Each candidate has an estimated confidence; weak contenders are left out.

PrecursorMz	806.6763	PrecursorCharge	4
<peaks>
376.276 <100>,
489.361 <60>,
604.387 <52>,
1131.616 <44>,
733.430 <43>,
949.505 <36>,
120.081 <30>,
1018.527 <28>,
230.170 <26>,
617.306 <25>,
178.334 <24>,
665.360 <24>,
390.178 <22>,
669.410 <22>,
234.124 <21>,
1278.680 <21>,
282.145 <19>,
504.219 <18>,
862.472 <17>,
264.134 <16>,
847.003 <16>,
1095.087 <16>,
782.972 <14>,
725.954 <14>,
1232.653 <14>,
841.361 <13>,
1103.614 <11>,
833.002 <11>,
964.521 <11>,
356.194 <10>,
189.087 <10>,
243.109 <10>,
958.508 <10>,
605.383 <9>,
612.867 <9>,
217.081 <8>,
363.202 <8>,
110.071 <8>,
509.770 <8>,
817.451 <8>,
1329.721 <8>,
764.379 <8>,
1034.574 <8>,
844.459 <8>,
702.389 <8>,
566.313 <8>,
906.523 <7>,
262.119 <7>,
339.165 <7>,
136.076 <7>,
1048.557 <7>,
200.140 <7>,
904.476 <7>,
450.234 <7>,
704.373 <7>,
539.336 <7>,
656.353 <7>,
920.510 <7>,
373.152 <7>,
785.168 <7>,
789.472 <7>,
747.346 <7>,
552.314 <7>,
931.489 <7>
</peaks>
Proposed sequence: NFQNIFPPSATLHLSNIPPSVSEEDLK(+229.16)
Estimated probability: 99%
PTMs: a TMT 6/10/11-plex tag on K27
Theoretical neutral mass: 3222.6764 Da
Share of listed intensity explained: 60%
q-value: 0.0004
From protein: Polypyrimidine tract-binding protein 1 (PTBP1, P26599)
Protein positions: 471-497
Species: Homo sapiens
Measured neutral mass: 3222.676 Da
What each peak is: 376.276 (y1) | 489.361 (y2) | 604.387 (y3) | 733.430 (y4) | 949.505 (y6) | 120.081 (imm F) | 230.170 (cleaved tag) | 617.306 (b5) | 665.360 (y10²⁺) | 390.178 (b3) | 234.124 (a2) | 282.145 (internal PPS) | 504.219 (b4) | 862.472 (y5) | 264.134 (internal PPS-H2O) | 1232.653 (y9) | 356.194 (internal QNI) | 189.087 (internal SE-CO) | 243.109 (internal QN) | 217.081 (internal SE) | 110.071 (imm H) | 1329.721 (y10) | 764.379 (b6) | 844.459 (y5-H2O) | 262.119 (b2) | 656.353 (y10-H2O²⁺) | 373.152 (b3-NH3) | 747.346 (b6-NH3) | 931.489 (y6-H2O)

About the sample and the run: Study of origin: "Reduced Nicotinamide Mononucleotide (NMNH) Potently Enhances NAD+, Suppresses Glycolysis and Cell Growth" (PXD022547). The sample was taken from Homo sapiens. Recorded for this sample: material: cultured cells. The digest was prepared with trypsin. MS2 spectra: HCD, acquired on Orbitrap Fusion Lumos.